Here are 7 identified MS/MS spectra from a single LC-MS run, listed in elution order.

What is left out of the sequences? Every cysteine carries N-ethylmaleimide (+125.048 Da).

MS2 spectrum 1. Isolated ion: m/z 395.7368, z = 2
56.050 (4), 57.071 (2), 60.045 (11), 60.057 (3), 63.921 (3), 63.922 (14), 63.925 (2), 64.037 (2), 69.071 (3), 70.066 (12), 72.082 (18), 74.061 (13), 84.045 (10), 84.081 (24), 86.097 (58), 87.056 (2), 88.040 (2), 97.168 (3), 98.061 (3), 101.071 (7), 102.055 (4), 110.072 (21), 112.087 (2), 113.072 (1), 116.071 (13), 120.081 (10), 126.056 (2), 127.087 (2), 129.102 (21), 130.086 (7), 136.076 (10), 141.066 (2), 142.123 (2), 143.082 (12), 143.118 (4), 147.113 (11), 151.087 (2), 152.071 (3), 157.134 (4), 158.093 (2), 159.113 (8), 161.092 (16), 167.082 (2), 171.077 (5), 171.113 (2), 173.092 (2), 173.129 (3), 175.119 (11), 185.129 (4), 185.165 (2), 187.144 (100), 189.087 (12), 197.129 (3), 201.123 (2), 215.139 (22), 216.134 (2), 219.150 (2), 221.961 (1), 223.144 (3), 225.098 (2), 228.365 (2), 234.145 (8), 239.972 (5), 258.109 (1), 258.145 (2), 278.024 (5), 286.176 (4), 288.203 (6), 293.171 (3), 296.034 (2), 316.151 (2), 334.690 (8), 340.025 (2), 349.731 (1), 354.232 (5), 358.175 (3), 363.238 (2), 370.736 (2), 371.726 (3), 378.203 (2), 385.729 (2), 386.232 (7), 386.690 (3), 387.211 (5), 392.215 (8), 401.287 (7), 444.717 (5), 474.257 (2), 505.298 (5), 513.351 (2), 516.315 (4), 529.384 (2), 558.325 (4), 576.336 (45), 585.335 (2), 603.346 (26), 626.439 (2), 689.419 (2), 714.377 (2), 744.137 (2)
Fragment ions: 60.045 is imm. S, 74.061 is a1, 84.081 is imm. K-NH3, 86.097 is imm. L/I, 129.102 is y1-H2O, 130.086 is y1-NH3, 147.113 is y1, 187.144 is a2, 197.129 is b2-H2O, 215.139 is b2, 216.134 is y2-H2O, 234.145 is y2, 286.176 is b3, 392.215 is y4, 505.298 is y5, 558.325 is y6-H2O, 576.336 is y6, 689.419 is y7
What it could be:
  TIALGTSK: 0.99
Chemical formula: C34H63N9O12 | Matched intensity: 47% | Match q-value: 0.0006

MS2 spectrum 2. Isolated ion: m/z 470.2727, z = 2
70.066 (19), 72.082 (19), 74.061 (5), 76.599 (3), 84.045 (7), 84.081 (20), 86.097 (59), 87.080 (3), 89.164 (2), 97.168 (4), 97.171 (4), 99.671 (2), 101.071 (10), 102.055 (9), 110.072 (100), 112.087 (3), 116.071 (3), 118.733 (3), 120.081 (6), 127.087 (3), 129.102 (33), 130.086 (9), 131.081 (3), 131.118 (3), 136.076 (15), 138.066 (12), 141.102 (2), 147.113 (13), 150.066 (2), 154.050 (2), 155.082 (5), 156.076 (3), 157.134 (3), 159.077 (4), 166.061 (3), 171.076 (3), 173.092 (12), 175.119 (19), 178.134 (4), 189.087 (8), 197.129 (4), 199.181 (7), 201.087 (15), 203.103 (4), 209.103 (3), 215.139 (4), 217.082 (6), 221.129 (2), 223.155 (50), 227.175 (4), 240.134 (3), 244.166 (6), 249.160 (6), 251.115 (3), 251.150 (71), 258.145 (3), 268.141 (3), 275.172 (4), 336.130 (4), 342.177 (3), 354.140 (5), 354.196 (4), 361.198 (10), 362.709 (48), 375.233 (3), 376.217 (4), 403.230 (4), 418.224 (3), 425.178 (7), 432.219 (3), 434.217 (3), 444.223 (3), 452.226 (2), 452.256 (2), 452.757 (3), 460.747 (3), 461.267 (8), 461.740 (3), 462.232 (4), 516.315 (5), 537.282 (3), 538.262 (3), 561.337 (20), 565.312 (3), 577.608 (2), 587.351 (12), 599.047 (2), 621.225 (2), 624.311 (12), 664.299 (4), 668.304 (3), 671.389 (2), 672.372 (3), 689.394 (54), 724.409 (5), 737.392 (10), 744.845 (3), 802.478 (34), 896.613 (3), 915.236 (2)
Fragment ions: 72.082 is imm. V, 84.045 is imm. Q-NH3, 86.097 is imm. L/I, 101.071 is imm. Q, 110.072 is imm. H, 112.087 is imm. R-NH3, 175.119 is y1, 223.155 is a2, 251.150 is b2, 361.198 is b3-H2O, 375.233 is y3, 461.267 is prec-H2O 2+, 561.337 is y5, 565.312 is b5, 671.389 is y6-H2O, 672.372 is y6-NH3, 689.394 is y6, 802.478 is y7
What it could be:
  HLQSVLSR: 0.98
Chemical formula: C40H70N14O12 | Matched intensity: 49% | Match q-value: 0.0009 | Source protein: dolichyl-diphosphooligosaccharide--protein glycotransferase (Stt3B, Q7KN63) | Taxon: Drosophila melanogaster

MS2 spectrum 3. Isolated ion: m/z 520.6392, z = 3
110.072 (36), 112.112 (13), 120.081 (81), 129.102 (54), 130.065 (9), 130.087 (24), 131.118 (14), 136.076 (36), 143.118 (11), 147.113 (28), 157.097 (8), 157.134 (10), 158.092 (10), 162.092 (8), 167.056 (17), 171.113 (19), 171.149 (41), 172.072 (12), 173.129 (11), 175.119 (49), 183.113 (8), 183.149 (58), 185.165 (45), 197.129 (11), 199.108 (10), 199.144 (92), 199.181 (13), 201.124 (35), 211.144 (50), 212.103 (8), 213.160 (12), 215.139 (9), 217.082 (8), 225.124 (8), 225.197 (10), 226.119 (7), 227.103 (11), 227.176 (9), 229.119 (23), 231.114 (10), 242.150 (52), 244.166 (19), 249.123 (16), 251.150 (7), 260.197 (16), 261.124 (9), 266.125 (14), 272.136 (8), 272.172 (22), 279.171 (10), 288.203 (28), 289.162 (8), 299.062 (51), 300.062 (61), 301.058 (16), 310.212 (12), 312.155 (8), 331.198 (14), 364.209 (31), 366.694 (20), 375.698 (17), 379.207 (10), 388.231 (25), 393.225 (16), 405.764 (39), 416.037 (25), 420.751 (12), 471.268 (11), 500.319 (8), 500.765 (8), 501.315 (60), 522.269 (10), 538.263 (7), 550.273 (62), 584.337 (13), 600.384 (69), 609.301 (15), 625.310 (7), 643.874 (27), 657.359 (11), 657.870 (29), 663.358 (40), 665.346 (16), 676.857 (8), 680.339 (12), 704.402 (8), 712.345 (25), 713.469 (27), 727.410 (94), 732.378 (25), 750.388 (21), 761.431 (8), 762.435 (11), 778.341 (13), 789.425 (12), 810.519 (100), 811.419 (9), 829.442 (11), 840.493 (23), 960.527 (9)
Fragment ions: 110.072 is imm. H, 158.092 is y1-NH3, 175.119 is y1, 266.125 is b2, 272.136 is y2-NH3, 289.162 is y2, 310.212 is int PLV, 366.694 is b7-H2O 2+, 375.698 is b7 2+, 379.207 is b3, 388.231 is y3, 405.764 is y7 2+, 501.315 is y4, 550.273 is b5, 600.384 is y5, 663.358 is b6, 713.469 is y6, 732.378 is b7-H2O, 750.388 is b7, 810.519 is y7, 960.527 is b9
What it could be:
  HQLGNLSPLVLVNR: 0.99
Chemical formula: C69H118N22O19 | Matched intensity: 29% | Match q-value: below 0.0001 | Source protein: 60S ribosomal export protein NMD3 (Nmd3, Q9UB80) | Taxon: Drosophila melanogaster

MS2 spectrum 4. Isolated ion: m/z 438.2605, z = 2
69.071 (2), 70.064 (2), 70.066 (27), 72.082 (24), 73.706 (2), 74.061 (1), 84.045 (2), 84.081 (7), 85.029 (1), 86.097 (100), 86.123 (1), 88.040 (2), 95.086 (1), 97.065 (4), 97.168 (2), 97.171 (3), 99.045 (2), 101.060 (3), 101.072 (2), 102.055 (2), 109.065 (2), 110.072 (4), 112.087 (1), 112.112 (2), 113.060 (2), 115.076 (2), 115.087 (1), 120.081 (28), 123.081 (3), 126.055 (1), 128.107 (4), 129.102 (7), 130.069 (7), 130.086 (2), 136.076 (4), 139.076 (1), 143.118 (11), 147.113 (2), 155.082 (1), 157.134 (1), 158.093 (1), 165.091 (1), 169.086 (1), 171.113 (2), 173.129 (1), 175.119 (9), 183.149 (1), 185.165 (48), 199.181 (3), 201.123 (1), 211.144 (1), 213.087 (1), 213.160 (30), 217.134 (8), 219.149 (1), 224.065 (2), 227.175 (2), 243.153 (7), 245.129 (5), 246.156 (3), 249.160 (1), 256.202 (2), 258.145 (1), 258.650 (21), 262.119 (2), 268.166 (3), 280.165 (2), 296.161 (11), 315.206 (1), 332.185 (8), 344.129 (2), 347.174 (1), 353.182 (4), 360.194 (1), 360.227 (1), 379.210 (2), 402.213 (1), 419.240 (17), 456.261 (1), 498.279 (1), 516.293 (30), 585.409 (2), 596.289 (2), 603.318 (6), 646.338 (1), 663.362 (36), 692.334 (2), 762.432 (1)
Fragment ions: 70.066 is imm. P, 72.082 is imm. V, 86.097 is imm. L/I, 112.087 is imm. R-NH3, 120.081 is imm. F, 158.093 is y1-NH3, 175.119 is y1, 185.165 is a2, 213.160 is b2, 217.134 is int FP-CO, 245.129 is int FP, 258.650 is y4 2+, 332.185 is y5 2+, 360.227 is b3, 402.213 is y3-NH3, 419.240 is y3, 516.293 is y4, 646.338 is y5-NH3, 663.362 is y5, 762.432 is y6
What it could be:
  LVFPPFR: 0.98
Chemical formula: C45H66N10O8 | Matched intensity: 69% | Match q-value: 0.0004

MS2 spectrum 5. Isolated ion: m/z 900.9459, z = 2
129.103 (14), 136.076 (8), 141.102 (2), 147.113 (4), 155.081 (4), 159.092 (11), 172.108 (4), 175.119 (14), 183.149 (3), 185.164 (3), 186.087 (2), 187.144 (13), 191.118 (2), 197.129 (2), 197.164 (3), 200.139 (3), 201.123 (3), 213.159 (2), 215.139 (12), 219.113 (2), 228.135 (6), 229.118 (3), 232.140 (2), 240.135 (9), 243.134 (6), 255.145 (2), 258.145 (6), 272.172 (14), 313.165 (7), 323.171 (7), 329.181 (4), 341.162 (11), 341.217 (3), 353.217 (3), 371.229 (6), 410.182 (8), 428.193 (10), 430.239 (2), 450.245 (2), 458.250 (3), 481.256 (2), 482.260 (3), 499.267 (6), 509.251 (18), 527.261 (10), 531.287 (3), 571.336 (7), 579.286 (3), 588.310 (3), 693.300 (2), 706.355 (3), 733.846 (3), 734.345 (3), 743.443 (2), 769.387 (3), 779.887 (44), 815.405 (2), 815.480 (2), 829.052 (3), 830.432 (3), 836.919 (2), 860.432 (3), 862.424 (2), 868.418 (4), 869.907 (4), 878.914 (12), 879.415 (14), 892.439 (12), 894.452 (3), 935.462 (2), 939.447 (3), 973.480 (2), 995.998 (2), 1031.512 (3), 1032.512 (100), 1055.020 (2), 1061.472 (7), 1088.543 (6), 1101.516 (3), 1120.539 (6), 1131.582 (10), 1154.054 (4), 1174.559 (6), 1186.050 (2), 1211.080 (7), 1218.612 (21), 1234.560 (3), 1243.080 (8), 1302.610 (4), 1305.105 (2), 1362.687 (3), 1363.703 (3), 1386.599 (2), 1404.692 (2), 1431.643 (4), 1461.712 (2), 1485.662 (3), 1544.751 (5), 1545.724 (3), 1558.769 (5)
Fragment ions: 159.092 is imm. W, 175.119 is y1, 215.139 is a2, 243.134 is b2, 341.162 is int PGW, 428.193 is int PGWS, 450.245 is y3, 527.261 is int PGWSV, 579.286 is y4, 769.387 is b7, 779.887 is y13 2+, 892.439 is prec-NH3 2+, 935.462 is y7, 1032.512 is y8, 1131.582 is y9, 1218.612 is y10, 1404.692 is y11, 1461.712 is y12, 1558.769 is y13
What it could be:
  LEPGWSVPEQVEQFR: 0.99
Chemical formula: C82H121N21O25 | Matched intensity: 44% | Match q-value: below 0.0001 | Source protein: LD23810p (CG9346, Q7K0X5) | Taxon: Drosophila melanogaster

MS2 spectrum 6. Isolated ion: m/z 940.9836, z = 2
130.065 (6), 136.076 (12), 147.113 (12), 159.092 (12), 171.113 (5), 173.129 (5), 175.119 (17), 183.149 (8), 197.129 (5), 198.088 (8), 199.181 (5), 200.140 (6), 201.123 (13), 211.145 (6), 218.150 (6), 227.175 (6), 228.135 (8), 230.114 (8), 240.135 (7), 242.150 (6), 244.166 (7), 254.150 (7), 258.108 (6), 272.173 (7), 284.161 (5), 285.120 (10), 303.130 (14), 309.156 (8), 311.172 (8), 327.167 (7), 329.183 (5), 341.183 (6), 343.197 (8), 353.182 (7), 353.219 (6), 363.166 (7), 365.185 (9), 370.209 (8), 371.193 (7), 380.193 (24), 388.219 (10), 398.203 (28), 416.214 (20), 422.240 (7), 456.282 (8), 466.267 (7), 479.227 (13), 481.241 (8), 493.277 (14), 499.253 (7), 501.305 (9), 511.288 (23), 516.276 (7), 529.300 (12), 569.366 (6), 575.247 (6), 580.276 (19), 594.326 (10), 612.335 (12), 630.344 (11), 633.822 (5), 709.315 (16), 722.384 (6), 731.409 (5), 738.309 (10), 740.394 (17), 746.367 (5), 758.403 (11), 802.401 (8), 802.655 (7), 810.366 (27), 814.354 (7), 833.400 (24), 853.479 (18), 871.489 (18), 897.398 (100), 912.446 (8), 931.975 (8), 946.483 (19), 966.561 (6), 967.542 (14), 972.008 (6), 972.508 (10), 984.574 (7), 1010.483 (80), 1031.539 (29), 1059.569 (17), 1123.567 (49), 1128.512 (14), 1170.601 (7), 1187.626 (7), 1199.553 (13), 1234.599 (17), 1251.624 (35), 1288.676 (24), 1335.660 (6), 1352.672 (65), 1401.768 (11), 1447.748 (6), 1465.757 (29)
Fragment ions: 147.113 is y1, 198.088 is b3-H2O, 199.181 is int LL-CO, 200.140 is y2-H2O, 201.123 is y2-NH3, 218.150 is y2, 227.175 is int LL, 230.114 is int TQ, 242.150 is int QL, 285.120 is b4-H2O, 303.130 is b4, 343.197 is int LTQ, 365.185 is y3, 388.219 is a5, 398.203 is b5-H2O, 416.214 is b5, 456.282 is int LLTQ, 479.227 is y4, 501.305 is a6, 511.288 is b6-H2O, 516.276 is y5-CH4SO, 529.300 is b6, 580.276 is y5, 612.335 is b7-H2O, 630.344 is b7, 709.315 is y6, 740.394 is b8-H2O, 746.367 is y7-CH4SO, 758.403 is b8, 810.366 is y7, 833.400 is y8-CH4SO, 853.479 is b9-H2O, 871.489 is b9, 897.398 is y8, 931.975 is prec-H2O 2+, 946.483 is y9-CH4SO, 966.561 is b10-H2O, 967.542 is b10-NH3, 984.574 is b10, 1010.483 is y9, 1059.569 is y10-CH4SO, 1123.567 is y10, 1187.626 is y11-CH4SO, 1234.599 is y11-NH3, 1251.624 is y11, 1288.676 is y12-CH4SO, 1352.672 is y12, 1401.768 is y13-CH4SO, 1447.748 is y13-H2O, 1465.757 is y13
What it could be:
  GSASLLTQLISTETNM[Oxidation]AK: 0.99
Chemical formula: C78H137N21O30S | Matched intensity: 68% | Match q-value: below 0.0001

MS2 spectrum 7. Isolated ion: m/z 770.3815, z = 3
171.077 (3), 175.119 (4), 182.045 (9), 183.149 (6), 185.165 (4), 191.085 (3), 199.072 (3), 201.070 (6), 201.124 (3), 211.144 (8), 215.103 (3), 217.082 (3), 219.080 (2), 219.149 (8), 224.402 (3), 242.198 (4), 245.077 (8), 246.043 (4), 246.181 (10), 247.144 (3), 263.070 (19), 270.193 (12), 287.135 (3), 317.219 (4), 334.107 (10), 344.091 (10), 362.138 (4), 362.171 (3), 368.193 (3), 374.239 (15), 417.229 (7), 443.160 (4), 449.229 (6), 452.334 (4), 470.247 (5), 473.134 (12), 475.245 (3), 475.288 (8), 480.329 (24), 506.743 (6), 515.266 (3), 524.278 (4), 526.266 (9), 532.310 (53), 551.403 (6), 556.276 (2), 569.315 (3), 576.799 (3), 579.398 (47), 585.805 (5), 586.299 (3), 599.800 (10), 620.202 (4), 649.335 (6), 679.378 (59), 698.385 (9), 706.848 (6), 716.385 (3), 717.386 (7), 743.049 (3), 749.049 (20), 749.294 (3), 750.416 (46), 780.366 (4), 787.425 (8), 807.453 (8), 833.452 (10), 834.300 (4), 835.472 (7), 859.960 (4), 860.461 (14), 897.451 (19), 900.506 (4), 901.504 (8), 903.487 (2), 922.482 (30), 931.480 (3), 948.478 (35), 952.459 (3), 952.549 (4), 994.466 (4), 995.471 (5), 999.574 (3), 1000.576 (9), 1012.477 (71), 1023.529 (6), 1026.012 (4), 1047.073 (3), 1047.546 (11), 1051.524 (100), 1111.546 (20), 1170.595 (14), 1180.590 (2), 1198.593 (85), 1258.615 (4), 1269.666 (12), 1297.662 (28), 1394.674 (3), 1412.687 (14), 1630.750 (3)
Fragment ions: 175.119 is b3-H2O 2+, 183.149 is int LP-CO, 191.085 is int M[Oxidation]A-CO, 211.144 is int LP, 215.103 is int VD, 217.082 is int DE-CO, 219.080 is int M[Oxidation]A, 219.149 is int FV-CO, 242.198 is a2, 245.077 is int DE, 246.181 is y2, 247.144 is int FV, 263.070 is int DM[Oxidation], 270.193 is b2, 287.135 is int GTGA, 317.219 is y3, 334.107 is int DM[Oxidation]A, 344.091 is int CD, 362.138 is int VDM[Oxidation], 362.171 is int FVD, 374.239 is y4, 417.229 is y9-CH4SO 2+, 443.160 is int VCD, 449.229 is y9 2+, 452.334 is a4, 473.134 is int CDE, 475.288 is y5, 480.329 is b4, 506.743 is y10 2+, 524.278 is y11-CH4SO 2+, 526.266 is b8 2+, 532.310 is y6, 551.403 is a5, 556.276 is y11 2+, 579.398 is b5, 599.800 is b9 2+, 620.202 is int CDEF, 649.335 is b10 2+, 679.378 is y7, 706.848 is b11 2+, 749.049 is prec-CH4SO 3+, 750.416 is y8, 780.366 is b12 2+, 807.453 is b6, 833.452 is y9-CH4SO, 897.451 is y9, 922.482 is b7, 948.478 is y10-CH4SO, 994.466 is y10-H2O, 995.471 is y10-H2O isotope, 1012.477 is y10, 1023.529 is a8, 1047.546 is y11-CH4SO, 1051.524 is b8, 1111.546 is y11, 1170.595 is a9, 1180.590 is b9-H2O, 1198.593 is b9, 1258.615 is y12, 1269.666 is a10, 1297.662 is b10, 1394.674 is b11-H2O, 1412.687 is b11, 1630.750 is b13
What it could be:
  RLPIVCDEFVDM[Oxidation]AFGTGAVK: 0.99
Chemical formula: C103H161N25O31S2 | Matched intensity: 85% | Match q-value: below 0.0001

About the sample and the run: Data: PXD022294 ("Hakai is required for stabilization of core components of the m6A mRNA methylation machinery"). The sample under study is from Drosophila melanogaster. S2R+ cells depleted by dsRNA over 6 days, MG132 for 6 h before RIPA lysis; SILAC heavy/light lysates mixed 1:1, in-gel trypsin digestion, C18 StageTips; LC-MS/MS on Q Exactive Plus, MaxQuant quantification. Recorded for this sample: strain: S2R+; material: cells; genotype: control knockdown (lacZ dsRNA). Proteins were digested with trypsin. Fragmentation: HCD; instrument: Q Exactive Plus.